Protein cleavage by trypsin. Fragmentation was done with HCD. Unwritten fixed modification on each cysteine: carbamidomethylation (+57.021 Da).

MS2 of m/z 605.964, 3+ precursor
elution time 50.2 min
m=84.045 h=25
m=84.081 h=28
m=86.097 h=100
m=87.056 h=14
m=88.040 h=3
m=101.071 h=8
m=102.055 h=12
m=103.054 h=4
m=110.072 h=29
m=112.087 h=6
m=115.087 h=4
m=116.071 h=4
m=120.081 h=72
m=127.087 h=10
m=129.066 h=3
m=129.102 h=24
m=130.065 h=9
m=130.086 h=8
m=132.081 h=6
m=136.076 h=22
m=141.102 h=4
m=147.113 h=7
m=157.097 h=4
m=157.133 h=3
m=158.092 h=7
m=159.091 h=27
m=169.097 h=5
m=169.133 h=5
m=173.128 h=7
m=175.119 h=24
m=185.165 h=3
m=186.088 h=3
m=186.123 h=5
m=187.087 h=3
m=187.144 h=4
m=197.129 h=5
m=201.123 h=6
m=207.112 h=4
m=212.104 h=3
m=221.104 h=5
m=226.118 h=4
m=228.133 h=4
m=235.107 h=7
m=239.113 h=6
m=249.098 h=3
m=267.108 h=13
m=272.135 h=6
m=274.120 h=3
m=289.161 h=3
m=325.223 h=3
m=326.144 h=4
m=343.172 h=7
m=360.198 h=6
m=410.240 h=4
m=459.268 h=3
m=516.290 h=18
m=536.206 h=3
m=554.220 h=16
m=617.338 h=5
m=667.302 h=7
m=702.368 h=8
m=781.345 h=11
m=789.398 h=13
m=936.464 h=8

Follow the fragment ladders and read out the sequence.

The precursor m/z of 605.964 at charge 3+ translates to a neutral mass of 1814.870 Da.

For the y series, read from the C-terminus and start from water plus a proton (19.018):
y1 175.119: +156.101 = R
y2 289.161: +114.042 = N
y3 360.198: +71.037 = A
y4 459.268: +99.070 = V
y5 516.290: +57.022 = G
y6 702.368: +186.078 = W
y7 789.398: +87.030 = S
y8 936.464: +147.066 = F
Step from the last y ion to MH+: 879.41 = unidentified residues

The b ladder begins at 1.007 (a proton) and is read from the N-terminus:
b2 267.108: +266.101 = a gap that fits E + H (order open)
b 554.220: +287.112 = a gap that fits T + W (order open)
b 667.302: +113.082 = L/I
b 781.345: +114.043 = N

Across the two ladders, b 781.345 to the complement of y 936.464: 99.08 = V

So far the sequence reads [gap 266.101][gap 287.112]LNVFSWGVANR, with masses in place of the unread parts. Mass does not tell L from I, so L stands for either.

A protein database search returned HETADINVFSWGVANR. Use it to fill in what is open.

- HE: calculated 266.102, observed 266.101
- TAD: calculated 287.112, observed 287.112
Total: 1814.870 Da calculated, 1814.870 Da from the precursor.

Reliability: 99%
Ion assignments: 84.045 = E-H2O immonium; 86.097 = L/I immonium; 87.056 = N immonium; 88.040 = D immonium; 102.055 = E immonium; 110.072 = H immonium; 112.087 = R-NH3 immonium; 120.081 = F immonium; 129.102 = internal GV-CO; 157.097 = internal GV; 158.092 = y1-NH3; 159.091 = W immonium; 175.119 = y1; 186.088 = internal AN; 207.112 = internal FS-CO; 228.133 = internal IN; 235.107 = internal FS; 239.113 = a2; 249.098 = b2-H2O; 267.108 = b2; 272.135 = y2-NH3; 274.120 = internal SW; 289.161 = y2; 343.172 = y3-NH3; 360.198 = y3; 459.268 = y4; 516.290 = y5; 536.206 = b5-H2O; 554.220 = b5; 667.302 = b6; 702.368 = y6; 781.345 = b7; 789.398 = y7; 936.464 = y8